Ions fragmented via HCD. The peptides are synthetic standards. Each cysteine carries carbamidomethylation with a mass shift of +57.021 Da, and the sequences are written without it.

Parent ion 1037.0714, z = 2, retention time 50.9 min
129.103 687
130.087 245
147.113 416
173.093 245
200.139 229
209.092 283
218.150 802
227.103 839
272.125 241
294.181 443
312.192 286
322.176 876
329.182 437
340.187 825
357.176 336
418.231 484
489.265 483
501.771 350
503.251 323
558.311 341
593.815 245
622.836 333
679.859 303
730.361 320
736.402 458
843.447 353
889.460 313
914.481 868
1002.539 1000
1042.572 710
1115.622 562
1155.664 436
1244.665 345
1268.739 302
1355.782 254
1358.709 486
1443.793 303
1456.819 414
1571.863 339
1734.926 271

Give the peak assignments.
{"y1 +K": 147.113, "y2 +A": 218.150, "y4 +AE": 418.231, "y5 +A": 489.265, "b2 +AT": 173.093, "b9": 889.460, "b10 +L": 1002.539, "b10^2+": 501.771, "b11 +I": 1115.622, "b11^2+": 558.311, "b12 +E": 1244.665, "b12^2+": 622.836, "b13 +N": 1358.709, "b13^2+": 679.859, "b14^2+ +L": 736.402, "y1-H2O": 129.103, "y1-NH3": 130.087, "y2-H2O": 200.139, "y3-H2O": 329.182, "internal AAE": 272.125, "internal IEN": 357.176}

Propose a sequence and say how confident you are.
1. ATPARASSFLIENLLAAEAK | 99%